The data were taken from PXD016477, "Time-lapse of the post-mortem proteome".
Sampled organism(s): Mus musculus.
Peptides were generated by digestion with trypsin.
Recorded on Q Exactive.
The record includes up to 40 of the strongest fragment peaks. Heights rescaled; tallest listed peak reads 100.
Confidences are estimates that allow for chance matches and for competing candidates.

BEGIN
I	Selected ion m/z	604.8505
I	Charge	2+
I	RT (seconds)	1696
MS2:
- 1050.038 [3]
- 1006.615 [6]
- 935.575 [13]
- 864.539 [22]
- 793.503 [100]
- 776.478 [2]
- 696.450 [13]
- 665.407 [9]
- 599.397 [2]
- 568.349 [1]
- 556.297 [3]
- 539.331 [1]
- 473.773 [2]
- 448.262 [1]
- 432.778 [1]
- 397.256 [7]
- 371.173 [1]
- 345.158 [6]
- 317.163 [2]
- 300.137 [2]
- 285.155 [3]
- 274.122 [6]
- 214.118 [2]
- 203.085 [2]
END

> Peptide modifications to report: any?
None.

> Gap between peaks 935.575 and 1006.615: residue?
Spacing 71.040 -> alanine (A), residue mass 71.037.

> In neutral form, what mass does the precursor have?
Applying (m/z − 1.00728) × 2 yields 1207.686 Da.

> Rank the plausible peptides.
MAAAAPPPRKAK (very strong)

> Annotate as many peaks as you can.
793.503 y7 | 864.539 y8 | 935.575 y9 | 696.450 y6 | 397.256 y7++ | 1006.615 y10 | 274.122 b3 | 345.158 b4 | 285.155 internal AAAA | 776.478 y7-NH3 | 203.085 b2 | 599.397 y5 | 214.118 internal AAA | 317.163 a4 | 432.778 y8++ | 539.331 y11++

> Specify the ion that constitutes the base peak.
The ion y7 accounts for m/z 793.503: the last 7 residues (PPPRKAK), charge 1+.